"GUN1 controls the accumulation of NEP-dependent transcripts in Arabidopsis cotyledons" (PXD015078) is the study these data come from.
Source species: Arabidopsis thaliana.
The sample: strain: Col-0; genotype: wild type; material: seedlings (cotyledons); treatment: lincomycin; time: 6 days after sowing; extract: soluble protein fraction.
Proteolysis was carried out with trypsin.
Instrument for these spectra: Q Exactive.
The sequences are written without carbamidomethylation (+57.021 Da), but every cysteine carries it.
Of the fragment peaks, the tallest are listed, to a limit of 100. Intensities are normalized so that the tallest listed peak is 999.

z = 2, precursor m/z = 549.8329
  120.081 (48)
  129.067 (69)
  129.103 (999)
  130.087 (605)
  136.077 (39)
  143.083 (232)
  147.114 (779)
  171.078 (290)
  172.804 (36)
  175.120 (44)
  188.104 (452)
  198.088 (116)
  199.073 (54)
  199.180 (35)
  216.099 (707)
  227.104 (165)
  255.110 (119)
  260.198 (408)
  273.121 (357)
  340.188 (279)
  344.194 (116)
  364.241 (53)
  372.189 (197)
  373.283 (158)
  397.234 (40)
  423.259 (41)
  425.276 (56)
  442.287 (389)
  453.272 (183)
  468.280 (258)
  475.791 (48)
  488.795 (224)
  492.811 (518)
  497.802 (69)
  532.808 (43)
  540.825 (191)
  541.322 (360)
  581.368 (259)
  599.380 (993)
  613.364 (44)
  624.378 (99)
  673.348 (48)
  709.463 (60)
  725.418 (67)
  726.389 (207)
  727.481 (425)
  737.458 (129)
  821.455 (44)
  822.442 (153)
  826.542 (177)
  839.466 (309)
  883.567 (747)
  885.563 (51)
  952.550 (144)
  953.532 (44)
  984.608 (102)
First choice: NTGVKPEILK
Posterior probability: 99%
Next best: none in contention
Explained intensity: 84%
Bond coverage: 8 of 9
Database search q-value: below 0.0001
Order taken from the database: P6-E7
Peak identities: 147.11 (y1), 260.20 (y2), 373.28 (y3), 599.38 (y5), 727.48 (y6), 364.24 (y6++), 826.54 (y7), 883.57 (y8), 442.29 (y8++), 984.61 (y9), 492.81 (y9++), 216.10 (b2), 273.12 (b3), 372.19 (b4), 726.39 (b7), 839.47 (b8), 952.55 (b9), 129.10 (y1-H2O), 130.09 (y1-NH3), 581.37 (y5-H2O), 709.46 (y6-H2O), 198.09 (b2-H2O), 199.07 (b2-NH3), 255.11 (b3-H2O), 821.46 (b8-H2O), 822.44 (b8-NH3), 188.10 (a2), 344.19 (a4), 540.83 (precursor-H2O++), 541.32 (precursor-NH3++), 227.10 (int(PE)), 340.19 (int(PEI)), 453.27 (int(PEIL))